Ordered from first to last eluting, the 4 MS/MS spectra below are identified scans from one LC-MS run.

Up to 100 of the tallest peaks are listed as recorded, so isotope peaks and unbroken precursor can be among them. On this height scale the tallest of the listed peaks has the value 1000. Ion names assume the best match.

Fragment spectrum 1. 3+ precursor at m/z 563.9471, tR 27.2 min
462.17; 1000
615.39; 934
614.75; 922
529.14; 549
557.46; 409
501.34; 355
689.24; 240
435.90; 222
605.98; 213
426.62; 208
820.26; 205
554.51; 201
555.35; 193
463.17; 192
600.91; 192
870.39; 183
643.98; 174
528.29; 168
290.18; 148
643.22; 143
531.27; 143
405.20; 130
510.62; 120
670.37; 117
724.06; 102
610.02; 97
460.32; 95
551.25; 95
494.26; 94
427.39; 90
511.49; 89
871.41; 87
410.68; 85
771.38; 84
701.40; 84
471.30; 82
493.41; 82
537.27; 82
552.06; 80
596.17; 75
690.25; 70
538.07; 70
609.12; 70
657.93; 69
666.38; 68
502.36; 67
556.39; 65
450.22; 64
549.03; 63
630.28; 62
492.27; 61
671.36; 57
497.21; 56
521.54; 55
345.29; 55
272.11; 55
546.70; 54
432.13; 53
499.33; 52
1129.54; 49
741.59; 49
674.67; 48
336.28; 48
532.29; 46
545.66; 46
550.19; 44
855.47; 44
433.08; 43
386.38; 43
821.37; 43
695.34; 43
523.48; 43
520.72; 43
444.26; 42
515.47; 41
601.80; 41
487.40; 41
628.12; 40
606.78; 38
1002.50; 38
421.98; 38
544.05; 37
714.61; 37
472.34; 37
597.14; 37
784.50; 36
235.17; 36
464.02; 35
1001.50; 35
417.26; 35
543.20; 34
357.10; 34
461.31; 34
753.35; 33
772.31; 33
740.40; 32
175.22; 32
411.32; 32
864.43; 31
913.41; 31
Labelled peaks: 175.22 y1 +R, 290.18 y2 +D, 405.20 y3 +D, 462.17 y4 +G, 689.24 y6 +QV, 820.26 y7 +M, 410.68 y7^2, 460.32 y8^2 +V, 510.62 y9^2 +T, 670.37 b6, 771.38 b7 +T, 386.38 b7^2, 870.39 b8 +V, 435.90 b8^2, 1001.50 b9 +M, 501.34 b9^2, 1129.54 b10 +Q, 614.75 b11^2 +V, 643.22 b12^2 +G, 551.25 y10-H2O^2, 605.98 b11-H2O^2, 463.17 y4 13C, 690.25 y6 13C, 772.31 b7 13C, 821.37 y7 13C, 871.41 b8 13C
ID: DRIEGVTVMQVGDDR
Confidence: 99%

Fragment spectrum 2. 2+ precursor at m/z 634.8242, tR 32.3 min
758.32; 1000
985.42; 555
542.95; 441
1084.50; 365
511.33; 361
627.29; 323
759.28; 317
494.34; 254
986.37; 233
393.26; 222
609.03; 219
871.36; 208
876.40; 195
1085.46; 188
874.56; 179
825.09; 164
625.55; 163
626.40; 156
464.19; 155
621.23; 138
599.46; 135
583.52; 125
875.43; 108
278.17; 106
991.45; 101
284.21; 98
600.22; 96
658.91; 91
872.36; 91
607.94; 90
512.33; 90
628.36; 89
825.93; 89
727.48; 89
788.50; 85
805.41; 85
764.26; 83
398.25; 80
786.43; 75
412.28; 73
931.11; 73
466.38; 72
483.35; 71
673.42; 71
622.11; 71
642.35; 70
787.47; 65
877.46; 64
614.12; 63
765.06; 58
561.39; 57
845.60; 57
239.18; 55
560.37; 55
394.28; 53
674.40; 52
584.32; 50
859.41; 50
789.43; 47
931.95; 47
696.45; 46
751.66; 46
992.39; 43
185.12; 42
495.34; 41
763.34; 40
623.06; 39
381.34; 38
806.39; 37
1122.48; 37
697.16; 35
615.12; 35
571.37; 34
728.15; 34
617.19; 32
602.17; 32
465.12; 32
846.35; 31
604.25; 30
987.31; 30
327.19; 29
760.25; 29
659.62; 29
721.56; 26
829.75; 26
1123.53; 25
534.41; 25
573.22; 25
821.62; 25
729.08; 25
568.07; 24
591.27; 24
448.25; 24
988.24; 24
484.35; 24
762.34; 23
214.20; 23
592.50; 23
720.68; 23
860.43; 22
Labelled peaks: 278.17 y2 +MK, 393.26 y3 +D, 464.19 y4 +A, 627.29 y5 +Y, 758.32 y6 +M, 871.36 y7 +I, 985.42 y8 +N, 1084.50 y9 +V, 542.95 y9^2, 599.46 y10^2 +L, 185.12 b2 +AL, 284.21 b3 +V, 398.25 b4 +N, 511.33 b5 +I, 642.35 b6 +M, 805.41 b7 +Y, 876.40 b8 +A, 991.45 b9 +D, 1122.48 b10 +M, 494.34 b5-NH3, 859.41 b8-NH3, 483.35 a5, 394.28 y3 13C, 465.12 y4 13C, 495.34 b5-NH3 13C, 512.33 b5 13C, 628.36 y5 13C, 759.28 y6 13C, 806.39 b7 13C, 860.43 b8-NH3 13C, 872.36 y7 13C, 877.46 b8 13C, 986.37 y8 13C, 992.39 b9 13C, 1085.46 y9 13C, 1123.53 b10 13C
ID: ALVNIMYADMK
Confidence: 99%

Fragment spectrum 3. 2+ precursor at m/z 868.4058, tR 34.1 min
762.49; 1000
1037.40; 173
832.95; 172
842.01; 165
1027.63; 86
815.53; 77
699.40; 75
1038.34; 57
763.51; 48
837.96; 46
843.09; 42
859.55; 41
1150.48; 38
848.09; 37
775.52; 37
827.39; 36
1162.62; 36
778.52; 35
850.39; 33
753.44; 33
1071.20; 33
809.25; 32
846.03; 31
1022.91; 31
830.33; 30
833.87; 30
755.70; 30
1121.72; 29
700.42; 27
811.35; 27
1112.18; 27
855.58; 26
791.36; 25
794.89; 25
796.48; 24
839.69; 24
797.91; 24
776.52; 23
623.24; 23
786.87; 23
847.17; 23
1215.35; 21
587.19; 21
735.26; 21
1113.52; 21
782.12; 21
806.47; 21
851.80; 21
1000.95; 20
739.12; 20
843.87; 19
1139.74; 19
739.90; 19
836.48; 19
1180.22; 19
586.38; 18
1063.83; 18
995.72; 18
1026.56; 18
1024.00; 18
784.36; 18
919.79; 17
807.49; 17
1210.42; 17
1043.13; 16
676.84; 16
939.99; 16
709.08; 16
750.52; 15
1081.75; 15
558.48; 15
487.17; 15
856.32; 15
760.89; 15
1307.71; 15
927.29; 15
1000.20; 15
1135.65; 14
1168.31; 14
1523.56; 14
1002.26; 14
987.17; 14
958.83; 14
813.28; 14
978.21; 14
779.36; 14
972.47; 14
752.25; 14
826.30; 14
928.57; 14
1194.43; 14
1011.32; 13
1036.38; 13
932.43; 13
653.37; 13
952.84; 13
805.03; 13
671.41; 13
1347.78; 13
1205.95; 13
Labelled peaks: 623.24 y5, 809.25 y7 +GE, 1037.40 y9 +PM, 1150.48 y10 +L, 762.49 y13^2 +PFE, 699.40 b6, 796.48 b7 +P, 1113.52 b10 +MGE, 735.26 y6-NH3, 791.36 y7-H2O, 778.52 b7-H2O, 859.55 p-H2O^2, 700.42 b6 13C, 779.36 b7-H2O 13C, 1038.34 y9 13C
ID: VIPFELPMGEGEDM[Oxidation]R
Confidence: 99%

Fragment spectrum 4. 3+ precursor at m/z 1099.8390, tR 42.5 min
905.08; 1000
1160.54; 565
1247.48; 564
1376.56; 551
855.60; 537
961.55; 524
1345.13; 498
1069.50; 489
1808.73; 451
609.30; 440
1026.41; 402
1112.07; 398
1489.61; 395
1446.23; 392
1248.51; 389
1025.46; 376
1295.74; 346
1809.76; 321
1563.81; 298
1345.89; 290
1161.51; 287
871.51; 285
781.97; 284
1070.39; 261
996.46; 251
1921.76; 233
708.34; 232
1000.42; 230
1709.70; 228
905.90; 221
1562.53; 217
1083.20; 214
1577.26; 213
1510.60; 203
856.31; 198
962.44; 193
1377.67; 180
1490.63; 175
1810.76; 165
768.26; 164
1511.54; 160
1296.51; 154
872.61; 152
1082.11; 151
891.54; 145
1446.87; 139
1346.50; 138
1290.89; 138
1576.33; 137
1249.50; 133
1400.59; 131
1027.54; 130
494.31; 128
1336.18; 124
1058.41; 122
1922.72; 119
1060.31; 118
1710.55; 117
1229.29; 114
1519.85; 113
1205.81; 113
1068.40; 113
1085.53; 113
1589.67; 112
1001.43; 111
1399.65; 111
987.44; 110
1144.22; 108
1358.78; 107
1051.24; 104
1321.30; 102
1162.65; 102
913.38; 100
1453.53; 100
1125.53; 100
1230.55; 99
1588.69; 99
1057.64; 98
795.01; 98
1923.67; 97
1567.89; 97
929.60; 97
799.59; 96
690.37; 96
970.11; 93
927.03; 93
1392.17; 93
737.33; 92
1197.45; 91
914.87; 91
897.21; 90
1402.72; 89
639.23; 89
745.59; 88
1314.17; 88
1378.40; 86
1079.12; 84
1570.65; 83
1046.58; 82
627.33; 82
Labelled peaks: 494.31 y4, 609.30 y5 +D, 708.34 y6 +V, 871.51 y7 +Y, 1000.42 y8 +E, 1160.54 y9 +C[Carbamidomethyl], 1247.48 y10 +S, 1376.56 y11 +E, 1489.61 y12 +I, 1588.69 y13 +V, 795.01 y13^2, 1051.24 y17^2, 1025.46 b10, 1197.45 b12 +GD, 1399.65 b14 +SD, 781.97 b15^2 +Y, 1709.70 b16 +F, 855.60 b16^2, 1808.73 b17 +V, 905.08 b17^2, 1921.76 b18 +I, 961.55 b18^2, 1026.41 b19^2 +E, 1069.50 b20^2 +S, 1295.74 b23^2 +C[Carbamidomethyl]EY, 1345.13 b24^2 +V, 1402.72 b25^2 +D, 1446.23 b26^2 +S, 1519.85 b27^2 +F, 1576.33 b28^2 +L, 690.37 y6-H2O, 1336.18 b24-H2O^2, 1510.60 b27-H2O^2, 872.61 y7 13C, 1001.43 y8 13C, 1161.51 y9 13C, 1248.51 y10 13C, 1377.67 y11 13C, 1490.63 y12 13C, 1589.67 y13 13C, 1710.55 b16 13C, 1809.76 b17 13C, 1922.72 b18 13C
ID: LPEIGGNAC[Carbamidomethyl]LGDSDYFVIESC[Carbamidomethyl]EYVDSFLK
Confidence: 99%

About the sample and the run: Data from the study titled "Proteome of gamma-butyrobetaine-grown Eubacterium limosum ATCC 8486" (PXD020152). The biological material was derived from Eubacterium limosum. Conditions of this sample: strain: ATCC 8486; genome: CP019962.1; material: cells; treatment: gamma-butyrobetaine as growth substrate; dose: 50 mM; medium: defined anaerobic low salt medium. Digestion: trypsin. The mass spectrometer used for acquisition was Orbitrap Fusion. Fragment m/z values are accurate only to about 0.5.